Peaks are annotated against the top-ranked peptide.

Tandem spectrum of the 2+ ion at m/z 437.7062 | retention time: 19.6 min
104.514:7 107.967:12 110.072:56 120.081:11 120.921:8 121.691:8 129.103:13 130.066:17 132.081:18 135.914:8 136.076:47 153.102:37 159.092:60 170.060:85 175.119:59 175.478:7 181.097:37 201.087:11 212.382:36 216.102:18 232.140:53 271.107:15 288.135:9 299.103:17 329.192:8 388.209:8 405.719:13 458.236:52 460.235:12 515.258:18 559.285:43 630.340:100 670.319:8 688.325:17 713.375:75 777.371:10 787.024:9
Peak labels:
175.119,y1
232.140,y2
458.236,y4
559.285,y5
688.325,y6
670.319,y6-H2O
288.135,a2
159.092,immonium W
Possible sequences:
1. WETPEGR 99%
Chemical formula: C38H55N11O13
Mass error: -0.3 ppm
Bonds covered: 5 of 6
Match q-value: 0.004
Organism: Homo sapiens
Peptide ends: one end was not made by the enzyme
Order not fixed by the main ion series: P4-E5

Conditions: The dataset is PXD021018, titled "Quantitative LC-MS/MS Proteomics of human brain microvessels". Organism of origin: Homo sapiens. Conditions of this sample: material: brain microvessels; extract: tryptic peptides (FASP). The proteins had been digested by trypsin. Fragmentation was carried out by HCD, with Q Exactive HF as the instrument.